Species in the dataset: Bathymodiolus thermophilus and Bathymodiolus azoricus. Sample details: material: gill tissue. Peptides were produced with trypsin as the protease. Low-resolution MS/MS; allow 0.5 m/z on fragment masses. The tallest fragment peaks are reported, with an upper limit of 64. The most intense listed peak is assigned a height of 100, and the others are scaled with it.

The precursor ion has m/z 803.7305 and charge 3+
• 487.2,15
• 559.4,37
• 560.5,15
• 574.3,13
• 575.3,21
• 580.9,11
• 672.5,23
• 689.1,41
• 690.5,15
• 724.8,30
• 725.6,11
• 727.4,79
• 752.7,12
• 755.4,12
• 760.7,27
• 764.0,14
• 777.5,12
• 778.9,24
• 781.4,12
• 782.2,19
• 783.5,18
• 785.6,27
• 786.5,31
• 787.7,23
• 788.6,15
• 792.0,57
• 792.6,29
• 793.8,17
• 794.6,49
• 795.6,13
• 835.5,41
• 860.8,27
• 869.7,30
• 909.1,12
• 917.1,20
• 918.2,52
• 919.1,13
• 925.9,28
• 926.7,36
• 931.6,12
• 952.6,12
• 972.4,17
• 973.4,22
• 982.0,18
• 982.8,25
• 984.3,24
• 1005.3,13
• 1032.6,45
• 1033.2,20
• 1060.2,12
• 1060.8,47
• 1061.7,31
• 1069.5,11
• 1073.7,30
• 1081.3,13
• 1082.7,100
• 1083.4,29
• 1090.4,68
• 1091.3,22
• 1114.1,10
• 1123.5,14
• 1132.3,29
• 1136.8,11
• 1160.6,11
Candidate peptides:
* MVDTKDSEVMLSTHYLPSEVK (99%)
Elemental formula: C104H169N25O36S2 | Intensity explained: 43% | Bonds covered: 14 of 20 | Order not fixed by the main ion series: M1-V2, V9-L11, T13-H14, P17-E19
Assigned peaks:
y5: 559.4
y5 isotope: 560.5
b5: 575.3
y10^2+: 580.9
y6: 672.5
y18^3+: 689.1
b6: 690.5
y19^3+: 727.4
y13^2+: 752.7
b7: 777.5
y7: 835.5
b15^2+: 869.7
y16^2+: 918.2
y17^2+: 982.0
y18^2+: 1032.6
y9: 1073.7
b19^2+: 1082.7
y19^2+: 1090.4
b20^2+: 1132.3
y10: 1160.6